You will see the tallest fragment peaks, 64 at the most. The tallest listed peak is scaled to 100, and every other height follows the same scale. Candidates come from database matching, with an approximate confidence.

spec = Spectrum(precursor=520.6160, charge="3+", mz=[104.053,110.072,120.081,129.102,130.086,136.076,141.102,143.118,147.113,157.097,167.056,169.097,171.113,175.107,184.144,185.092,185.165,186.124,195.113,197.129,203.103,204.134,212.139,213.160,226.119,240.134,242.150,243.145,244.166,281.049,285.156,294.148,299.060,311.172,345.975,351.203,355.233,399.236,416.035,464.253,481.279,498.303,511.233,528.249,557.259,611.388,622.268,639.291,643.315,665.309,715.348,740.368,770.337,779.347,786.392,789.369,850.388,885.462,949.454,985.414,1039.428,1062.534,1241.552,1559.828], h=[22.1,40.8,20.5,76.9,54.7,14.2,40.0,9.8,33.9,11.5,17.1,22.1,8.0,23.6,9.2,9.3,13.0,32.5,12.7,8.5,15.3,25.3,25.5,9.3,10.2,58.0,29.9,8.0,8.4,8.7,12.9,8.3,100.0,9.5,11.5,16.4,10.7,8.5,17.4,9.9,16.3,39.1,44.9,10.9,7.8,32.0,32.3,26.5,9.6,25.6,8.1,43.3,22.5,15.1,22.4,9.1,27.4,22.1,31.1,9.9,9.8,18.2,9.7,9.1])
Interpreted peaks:
- 120.081: b3-H2O 2+
- 129.102: y1-H2O
- 130.086: y1-NH3
- 136.076: imm(Y)
- 147.113: y1
- 240.134: b3-NH3
- 311.172: b4-NH3
- 351.203: y3
- 1559.828: p
Best candidate: KAGAYAGSALYRGFK, probability 60%; alternatively another sequence or form, probability 40%

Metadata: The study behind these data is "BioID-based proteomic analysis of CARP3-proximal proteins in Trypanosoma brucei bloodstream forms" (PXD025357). Sample species: Trypanosoma brucei. The sample: material: cells; time: bloodstream form. Protease for the digest: trypsin. Instrument for these spectra: Q Exactive. Fragments with a clear isotope pattern were recalculated as singly charged ions.